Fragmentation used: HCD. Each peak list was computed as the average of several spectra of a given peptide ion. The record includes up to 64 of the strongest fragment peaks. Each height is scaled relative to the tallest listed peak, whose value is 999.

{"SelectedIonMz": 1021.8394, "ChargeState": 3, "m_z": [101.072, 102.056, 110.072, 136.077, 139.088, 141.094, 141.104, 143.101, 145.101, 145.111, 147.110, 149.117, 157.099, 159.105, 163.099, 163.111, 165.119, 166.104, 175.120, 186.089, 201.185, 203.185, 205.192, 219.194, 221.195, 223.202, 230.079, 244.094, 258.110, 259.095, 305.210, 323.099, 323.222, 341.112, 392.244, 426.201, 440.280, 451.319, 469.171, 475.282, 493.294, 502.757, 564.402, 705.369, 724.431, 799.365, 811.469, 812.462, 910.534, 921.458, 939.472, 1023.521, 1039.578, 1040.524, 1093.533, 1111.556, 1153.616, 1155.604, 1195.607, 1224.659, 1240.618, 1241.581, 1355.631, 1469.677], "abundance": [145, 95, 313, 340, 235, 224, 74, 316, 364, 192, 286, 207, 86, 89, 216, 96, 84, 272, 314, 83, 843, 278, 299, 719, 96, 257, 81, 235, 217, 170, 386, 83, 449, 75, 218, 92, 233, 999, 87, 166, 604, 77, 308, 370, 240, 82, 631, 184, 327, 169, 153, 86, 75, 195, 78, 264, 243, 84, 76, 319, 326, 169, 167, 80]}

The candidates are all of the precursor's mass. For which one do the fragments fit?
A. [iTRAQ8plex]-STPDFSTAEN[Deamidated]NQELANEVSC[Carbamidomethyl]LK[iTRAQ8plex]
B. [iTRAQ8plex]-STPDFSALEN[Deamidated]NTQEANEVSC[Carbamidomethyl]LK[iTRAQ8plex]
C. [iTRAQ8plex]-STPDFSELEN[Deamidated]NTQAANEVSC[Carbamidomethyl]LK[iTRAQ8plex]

Result: A, [iTRAQ8plex]-STPDFSTAEN[Deamidated]NQELANEVSC[Carbamidomethyl]LK[iTRAQ8plex].

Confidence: good
Other candidates: [iTRAQ8plex]-STPDFSTAENN[Deamidated]QELANEVSC[Carbamidomethyl]LK[iTRAQ8plex] - speculative
What each peak is, taking the likeliest candidate: 451.319: y1; 811.469: y4; 493.294: b2; 305.210: intact tag; 705.369: b4; 910.534: y5; 1240.618: b9; 1224.659: y8; 564.402: y2; 1111.556: b8; 1153.616: y7; 724.431: y3; 392.244: b1; 1040.524: b7; 812.462: y4 isotope; 921.458: b6-18; 1355.631: b10; 475.282: b2-18; 939.472: b6; 101.072: Imm-Q; 102.056: Imm-E; 1469.677: b11; 1093.533: b8-18; 1039.578: y6